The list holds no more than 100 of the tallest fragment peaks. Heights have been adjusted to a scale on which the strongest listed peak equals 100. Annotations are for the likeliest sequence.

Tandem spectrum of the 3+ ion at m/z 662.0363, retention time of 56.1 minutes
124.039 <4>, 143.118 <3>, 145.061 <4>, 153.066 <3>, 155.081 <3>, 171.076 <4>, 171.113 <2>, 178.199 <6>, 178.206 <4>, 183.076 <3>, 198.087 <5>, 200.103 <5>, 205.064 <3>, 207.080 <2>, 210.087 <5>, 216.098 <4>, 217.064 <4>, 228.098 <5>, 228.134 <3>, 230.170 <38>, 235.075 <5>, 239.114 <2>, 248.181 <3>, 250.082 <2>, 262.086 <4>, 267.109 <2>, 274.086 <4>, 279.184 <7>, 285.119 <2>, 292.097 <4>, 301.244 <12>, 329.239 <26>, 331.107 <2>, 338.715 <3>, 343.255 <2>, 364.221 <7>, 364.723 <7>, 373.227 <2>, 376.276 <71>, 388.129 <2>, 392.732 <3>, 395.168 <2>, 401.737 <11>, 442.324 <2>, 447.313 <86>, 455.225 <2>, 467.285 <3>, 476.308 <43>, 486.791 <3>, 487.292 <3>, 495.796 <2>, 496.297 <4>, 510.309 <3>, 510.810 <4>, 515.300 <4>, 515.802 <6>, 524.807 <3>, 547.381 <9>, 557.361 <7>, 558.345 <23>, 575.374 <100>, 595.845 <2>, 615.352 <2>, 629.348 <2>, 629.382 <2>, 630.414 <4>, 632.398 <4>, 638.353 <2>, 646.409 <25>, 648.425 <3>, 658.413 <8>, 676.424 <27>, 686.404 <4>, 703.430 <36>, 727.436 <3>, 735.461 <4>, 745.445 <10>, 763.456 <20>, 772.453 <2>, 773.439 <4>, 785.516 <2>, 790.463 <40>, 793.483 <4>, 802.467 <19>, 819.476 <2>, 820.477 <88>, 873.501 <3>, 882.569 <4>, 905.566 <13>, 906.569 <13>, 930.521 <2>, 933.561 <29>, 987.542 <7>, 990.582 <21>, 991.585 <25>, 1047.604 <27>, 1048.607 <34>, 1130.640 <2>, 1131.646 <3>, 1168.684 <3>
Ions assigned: 376.276 y1, 447.313 y2, 646.409 y4, 703.430 y5, 790.463 y6, 329.239 b1, 476.308 b2, 575.374 b3, 676.424 b4, 763.456 b5, 820.477 b6, 933.561 b7, 990.582 b8, 1047.604 b9, 558.345 y3-NH3, 629.382 y4-NH3, 686.404 y5-NH3, 772.453 y6-H2O, 773.439 y6-NH3, 873.501 y7-CH4SO, 930.521 y8-CH4SO, 987.542 y9-CH4SO, 557.361 b3-H2O, 658.413 b4-H2O, 745.445 b5-H2O, 802.467 b6-H2O, 1130.640 b10-CH4SO, 301.244 a1, 547.381 a3, 648.425 a4, 735.461 a5, 905.566 a7, 143.118 internal-GL-CO, 145.061 internal-SG, 171.113 internal-GL, 198.087 internal-SGA-H2O, 200.103 internal-AQ, 205.064 internal-GM[Oxidation], 207.080 internal-M[Oxidation]S-CO, 216.098 internal-SGA, 217.064 internal-M[Oxidation]S-H2O, 228.134 internal-GLG, 235.075 internal-M[Oxidation]S, 262.086 internal-GGM[Oxidation], 274.086 internal-GM[Oxidation]S-H2O, 292.097 internal-GM[Oxidation]S, 230.170 intact tag, 906.569 a7 iso1, 991.585 b8 iso1, 1048.607 b9 iso1
Suggested sequence: [TMT6plex]-VFVTSGLGGM[Oxidation]SGAQAK[TMT6plex]
Estimated probability: 0.99
PTMs: a TMT 6/10/11-plex tag on the N-terminus, oxidation on M10 and a TMT 6/10/11-plex tag on K16; Formula: C81[13C]8H148N20[15N]2O26S; Monoisotopic mass: 1983.0865 Da; Explained intensity: 84%; Bond coverage: 14 of 15; Protein: Urocanate hydratase (Uroc1, Q8VC12); Residues: 243-258; Measured neutral mass: 1983.087 Da; Residues the ladder does not order: A13-Q14

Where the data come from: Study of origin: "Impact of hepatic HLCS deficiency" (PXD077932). The sample originates from Mus musculus. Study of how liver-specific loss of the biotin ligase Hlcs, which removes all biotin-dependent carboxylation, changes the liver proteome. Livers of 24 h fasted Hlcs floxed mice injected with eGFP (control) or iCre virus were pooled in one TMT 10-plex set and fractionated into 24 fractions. Protein digestion was performed with trypsin. MS/MS on Orbitrap Fusion Lumos, fragmentation by HCD.